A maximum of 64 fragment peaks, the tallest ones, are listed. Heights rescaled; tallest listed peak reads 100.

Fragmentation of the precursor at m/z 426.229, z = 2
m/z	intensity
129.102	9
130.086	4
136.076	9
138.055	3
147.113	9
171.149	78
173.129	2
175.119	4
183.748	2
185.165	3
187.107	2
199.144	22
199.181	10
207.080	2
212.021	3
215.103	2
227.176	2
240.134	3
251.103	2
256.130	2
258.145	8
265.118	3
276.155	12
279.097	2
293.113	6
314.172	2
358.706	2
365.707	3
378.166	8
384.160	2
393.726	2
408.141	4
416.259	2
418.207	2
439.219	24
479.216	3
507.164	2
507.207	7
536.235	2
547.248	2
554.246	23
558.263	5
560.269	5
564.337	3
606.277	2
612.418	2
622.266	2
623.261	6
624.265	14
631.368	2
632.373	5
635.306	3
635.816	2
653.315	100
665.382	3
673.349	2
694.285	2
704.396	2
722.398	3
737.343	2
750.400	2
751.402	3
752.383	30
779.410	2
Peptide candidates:
- VVVDYEK: 0.99
Formula: C39H62N8O13 | Matched intensity: 75% | Bond coverage: 6 of 6 | Source protein: Vitamin B12-dependent ribonucleotide reductase (nrd, A0A916NZ29) | Protein's organism: Dehalococcoides mccartyi | Stretches of unproven order: none
Identified fragments: 129.102 y(1)-H2O, 130.086 y(1)-NH3, 136.076 imm. Y, 147.113 y(1), 171.149 a(2), 187.107 int. VD-CO, 199.144 b(2), 215.103 int. VD, 251.103 int. DY-CO, 258.145 y(2)-H2O, 265.118 int. YE-CO, 276.155 y(2), 279.097 int. DY, 293.113 int. YE, 314.172 int. VVD, 378.166 int. VDY, 408.141 int. DYE, 439.219 y(3), 507.207 int. VDYE, 536.235 y(4)-H2O, 554.246 y(4), 635.306 y(5)-H2O, 653.315 y(5), 752.383 y(6)

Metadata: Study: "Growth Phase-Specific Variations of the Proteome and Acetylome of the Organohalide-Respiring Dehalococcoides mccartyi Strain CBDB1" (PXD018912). In terms of species, the sample is from Dehalococcoides mccartyi CBDB1. Conditions of this sample: strain: CBDB1; material: cells; medium: carbonate-buffered synthetic medium with acetate, hydrogen and 1,2,3-trichlorobenzene. The protease here was trypsin.